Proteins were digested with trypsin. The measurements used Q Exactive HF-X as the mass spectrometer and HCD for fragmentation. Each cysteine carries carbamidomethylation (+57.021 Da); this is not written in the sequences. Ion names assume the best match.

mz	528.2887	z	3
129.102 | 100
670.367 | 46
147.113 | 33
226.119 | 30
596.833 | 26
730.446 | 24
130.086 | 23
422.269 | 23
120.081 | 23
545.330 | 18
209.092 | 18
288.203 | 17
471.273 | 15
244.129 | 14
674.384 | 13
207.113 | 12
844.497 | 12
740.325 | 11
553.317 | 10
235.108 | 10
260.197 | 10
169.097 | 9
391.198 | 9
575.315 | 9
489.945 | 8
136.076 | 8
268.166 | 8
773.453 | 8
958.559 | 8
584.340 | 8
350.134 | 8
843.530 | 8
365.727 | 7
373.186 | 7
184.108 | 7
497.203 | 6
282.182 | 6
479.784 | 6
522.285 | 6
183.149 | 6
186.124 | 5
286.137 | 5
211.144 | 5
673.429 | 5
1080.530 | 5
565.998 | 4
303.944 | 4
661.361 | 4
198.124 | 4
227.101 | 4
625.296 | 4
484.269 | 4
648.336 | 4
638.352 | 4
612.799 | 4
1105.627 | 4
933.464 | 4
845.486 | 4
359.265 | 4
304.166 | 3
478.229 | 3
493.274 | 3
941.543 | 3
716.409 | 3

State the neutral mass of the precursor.
Evaluating 3 × (m/z − 1.00728) gives 1581.844 Da.

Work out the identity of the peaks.
  120.081 imm. F
  129.102 y1-H2O
  130.086 y1-NH3
  147.113 y1
  186.124 internal GK
  207.113 internal FS-CO
  226.119 b2-H2O
  227.101 b2-NH3
  235.108 internal FS
  244.129 b2
  260.197 y2
  286.137 internal DLG
  350.134 internal SFD
  359.265 y3
  365.727 y7(2+)
  373.186 b3-H2O
  391.198 b3
  422.269 y8(2+)
  478.229 b4
  479.784 y9(2+)
  489.945 y13(3+)
  497.203 internal FSFD
  522.285 precursor-H2O(3+)
  545.330 y5
  553.317 y10(2+)
  596.833 y11(2+)
  612.799 b11(2+)
  625.296 b5
  661.361 y12-H2O(2+)
  670.367 y12(2+)
  673.429 y6
  730.446 y7
  740.325 b6
  843.530 y8
  958.559 y9
  1105.627 y10

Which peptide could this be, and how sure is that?
DKFSFDLGKGEVIK - 99%